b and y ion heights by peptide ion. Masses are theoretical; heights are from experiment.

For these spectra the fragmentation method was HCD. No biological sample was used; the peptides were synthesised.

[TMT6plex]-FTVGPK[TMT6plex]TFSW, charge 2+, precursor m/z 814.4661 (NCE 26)
(292.1292 500) "y2"
(377.2386 4299) "b1"
(478.2863 3701) "b2"
(544.8470 2300) "b6^2+"
(577.3547 5400) "b3"
(595.3709 3301) "b7^2+"
(634.3762 2900) "b4"
(668.9051 7402) "b8^2+"
(712.4211 10000) "b9^2+"
(994.5559 3000) "y6"
(1051.5774 8301) "y7"
(1150.6458 3201) "y8"
(1251.6935 5298) "y9"

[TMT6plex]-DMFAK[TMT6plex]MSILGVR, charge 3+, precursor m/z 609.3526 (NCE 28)
(175.1190 9399) "y1"
(274.1874 400) "y2"
(331.2088 900) "y3"
(345.1971 4099) "b1"
(444.2929 1100) "y4"
(476.2376 1700) "b2"
(526.3041 3201) "b5^2+"
(557.3770 700) "y5"
(566.8573 1000) "y8^2+"
(591.8244 2100) "b6^2+"
(602.3759 1300) "y9^2+"
(623.3060 1400) "b3"
(635.3405 6299) "b7^2+"
(644.4090 1700) "y6"
(675.9101 2200) "y10^2+"
(691.8824 6099) "b8^2+"
(694.3431 800) "b4"
(741.4303 6201) "y11^2+"
(748.4245 4500) "b9^2+"
(775.4495 1600) "y7"
(776.9352 10000) "b10^2+"
(826.4694 5801) "b11^2+"

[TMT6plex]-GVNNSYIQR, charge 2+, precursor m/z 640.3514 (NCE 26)
(175.1190 10000) "y1"
(287.1917 1000) "b1"
(303.1775 800) "y2"
(386.2601 2400) "b2"
(416.2616 500) "y3"
(500.3030 1200) "b3"
(579.3250 800) "y4"
(666.3569 1200) "y5"
(701.3780 2600) "b5"
(780.3999 1300) "y6"
(864.4413 7002) "b6"
(894.4428 3201) "y7"
(977.5254 6699) "b7"
(993.5112 900) "y8"
(1105.5840 6602) "b8"

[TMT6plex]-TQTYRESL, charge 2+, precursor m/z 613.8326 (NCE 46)
(132.1019 3401) "y1"
(219.1339 2800) "y2"
(331.2179 4900) "b1"
(440.2479 1700) "b5^2+"
(459.2765 8398) "b2"
(504.2776 1100) "y4"
(504.7692 600) "b6^2+"
(548.2852 400) "b7^2+"
(560.3242 10000) "b3"
(667.3409 900) "y5"
(723.3875 2800) "b4"
(768.3887 800) "y6"
(896.4472 800) "y7"

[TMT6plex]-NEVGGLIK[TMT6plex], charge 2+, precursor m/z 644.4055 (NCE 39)
(344.2131 4299) "b1"
(376.2757 8799) "y1"
(473.2557 10000) "b2"
(489.3598 3201) "y2"
(572.3242 4299) "b3"
(602.4438 1000) "y3"
(629.3456 1700) "b4"
(659.4653 1600) "y4"
(686.3671 2800) "b5"
(716.4868 5898) "y5"
(799.4511 4099) "b6"
(815.5552 3101) "y6"
(912.5352 2300) "b7"
(944.5978 1300) "y7"